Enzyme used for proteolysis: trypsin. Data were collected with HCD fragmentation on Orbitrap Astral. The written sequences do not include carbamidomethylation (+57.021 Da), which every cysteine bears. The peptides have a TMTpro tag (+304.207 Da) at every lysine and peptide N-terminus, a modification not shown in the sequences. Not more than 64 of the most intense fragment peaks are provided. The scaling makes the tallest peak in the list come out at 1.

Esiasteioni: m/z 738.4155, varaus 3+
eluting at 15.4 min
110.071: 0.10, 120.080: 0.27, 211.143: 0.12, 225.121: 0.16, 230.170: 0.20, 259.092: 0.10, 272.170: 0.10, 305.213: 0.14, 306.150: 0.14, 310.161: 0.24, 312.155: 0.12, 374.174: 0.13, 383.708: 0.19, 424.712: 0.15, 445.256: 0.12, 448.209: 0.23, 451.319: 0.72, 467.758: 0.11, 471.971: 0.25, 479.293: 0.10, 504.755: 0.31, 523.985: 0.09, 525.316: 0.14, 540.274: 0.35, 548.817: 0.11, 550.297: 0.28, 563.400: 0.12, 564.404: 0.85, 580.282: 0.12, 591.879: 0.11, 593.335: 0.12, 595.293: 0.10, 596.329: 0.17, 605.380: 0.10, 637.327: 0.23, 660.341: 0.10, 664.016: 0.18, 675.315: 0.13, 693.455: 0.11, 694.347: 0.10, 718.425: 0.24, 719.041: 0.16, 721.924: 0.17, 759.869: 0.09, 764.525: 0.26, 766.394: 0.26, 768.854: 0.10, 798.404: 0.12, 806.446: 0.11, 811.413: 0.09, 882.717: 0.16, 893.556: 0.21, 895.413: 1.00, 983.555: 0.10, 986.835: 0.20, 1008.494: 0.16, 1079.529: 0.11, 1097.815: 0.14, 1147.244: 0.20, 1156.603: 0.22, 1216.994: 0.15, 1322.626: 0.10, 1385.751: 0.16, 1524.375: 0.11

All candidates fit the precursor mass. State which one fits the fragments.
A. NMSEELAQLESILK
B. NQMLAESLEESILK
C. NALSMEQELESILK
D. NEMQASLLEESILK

Answer: A (NMSEELAQLESILK). Ion types: b and y; matched: 9 for A, 4 for B, 4 for C and 4 for D.

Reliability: firm
Marked peaks: 451.319 y1, 564.404 y2, 764.525 y4, 893.556 y5, 550.297 b2, 637.327 b3, 895.413 b5, 1008.494 b6, 1079.529 b7, 305.213 intact tag